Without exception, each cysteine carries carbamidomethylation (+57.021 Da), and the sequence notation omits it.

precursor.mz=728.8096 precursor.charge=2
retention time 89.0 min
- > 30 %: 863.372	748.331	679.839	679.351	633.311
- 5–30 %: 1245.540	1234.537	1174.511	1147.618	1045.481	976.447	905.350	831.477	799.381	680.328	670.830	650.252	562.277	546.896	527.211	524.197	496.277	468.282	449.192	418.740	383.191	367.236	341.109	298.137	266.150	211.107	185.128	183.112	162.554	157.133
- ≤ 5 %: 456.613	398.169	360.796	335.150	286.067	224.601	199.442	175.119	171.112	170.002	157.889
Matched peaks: 863.372 y_7; 633.311 y_5; 1174.511 y_10-H3PO4; 1045.481 y_9-H3PO4; 449.192 y_3; 562.277 y_4; 185.128 b_2; 383.191 b_4-H3PO4; 976.447 y_8; 157.133 a_2; 496.277 b_5-H3PO4; 335.150 y_2; 175.119 y_1
Interpretation: LAES(+79.97)IDDALNCR (confidence 0.99)
Mods: phosphorylation on S4
Monoisotopic mass: 1455.6065 Da
Explained intensity: 48%
Bonds covered: 8 of 11
Measured neutral mass: 1455.605 Da
Peptide ends: one end was not made by the enzyme
Order not shown by the fragments: L1-A2, E3-S4

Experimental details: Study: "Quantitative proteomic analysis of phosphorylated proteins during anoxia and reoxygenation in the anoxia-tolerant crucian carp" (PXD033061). Source species: Carassius carassius. Digestion: trypsin. MS used: Q Exactive.